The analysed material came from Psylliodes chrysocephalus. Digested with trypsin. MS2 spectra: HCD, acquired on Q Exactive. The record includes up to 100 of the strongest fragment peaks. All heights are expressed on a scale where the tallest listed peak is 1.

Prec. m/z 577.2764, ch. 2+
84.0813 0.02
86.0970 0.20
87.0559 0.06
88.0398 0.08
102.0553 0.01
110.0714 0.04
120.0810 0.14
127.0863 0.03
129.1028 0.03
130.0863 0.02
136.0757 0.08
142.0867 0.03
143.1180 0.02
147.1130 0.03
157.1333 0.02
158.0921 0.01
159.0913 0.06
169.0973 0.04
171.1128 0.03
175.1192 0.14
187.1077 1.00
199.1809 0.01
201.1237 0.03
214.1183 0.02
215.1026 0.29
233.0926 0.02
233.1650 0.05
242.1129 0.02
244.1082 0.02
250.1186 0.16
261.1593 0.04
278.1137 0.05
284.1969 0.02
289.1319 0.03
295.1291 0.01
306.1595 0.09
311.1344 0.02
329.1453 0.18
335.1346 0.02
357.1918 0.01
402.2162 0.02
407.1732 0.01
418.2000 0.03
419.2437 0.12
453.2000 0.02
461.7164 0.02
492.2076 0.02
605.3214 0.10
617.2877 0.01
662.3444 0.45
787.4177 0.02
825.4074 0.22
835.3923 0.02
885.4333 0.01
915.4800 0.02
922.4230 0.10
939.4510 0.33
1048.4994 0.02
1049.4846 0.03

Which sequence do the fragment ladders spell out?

The neutral mass calculated from the precursor m/z 577.2764 and charge 2+ is 1152.538 Da.

The y series goes from the C-terminus, and its starting value is water plus a proton (19.018):
y1 175.1192: +156.1014 = R
y2 306.1595: +131.0403 = M
y3 419.2437: +113.0842 = L/I
y4 605.3214: +186.0777 = W
y5 662.3444: +57.0230 = G
y6 825.4074: +163.0630 = Y
y7 939.4510: +114.0436 = N
Interval from the last y ion to the full peptide (MH+): 214.09 = maybe D + V; order not shown

Stepping through the b ions from the N-terminus, beginning from a proton (1.007):
b2 215.1026: +214.0953 = maybe D + V; order not shown
b3 329.1453: +114.0427 = N
b4 492.2076: +163.0623 = Y

From these steps alone: <gap 214.0953>NYGWLMR. Leu and Ile weigh the same, so both are written L.

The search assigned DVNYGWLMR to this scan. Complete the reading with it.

214.0953 Da is DV, whose residues add up to 214.095.
Peptide mass: 1152.539 Da (calculated).

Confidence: 0.99
Peak annotations: 187.1077 a2; 662.3444 y5; 939.4510 y7; 215.1026 b2; 825.4074 y6; 86.0970 immonium L/I; 329.1453 b3; 250.1186 NY-CO internal; 175.1192 y1; 419.2437 y3; 605.3214 y4; 922.4230 y7-NH3; 306.1595 y2; 136.0757 immonium Y; 88.0398 a1; 87.0559 immonium N; 159.0913 immonium W; 278.1137 NY internal; 289.1319 y2-NH3; 335.1346 NYG internal; 461.7164 y7-NH3++; 311.1344 b3-H2O; 402.2162 y3-NH3; 214.1183 VN internal; 492.2076 b4; 244.1082 GW internal; 158.0921 y1-NH3; 357.1918 GWL internal; 407.1732 YGW internal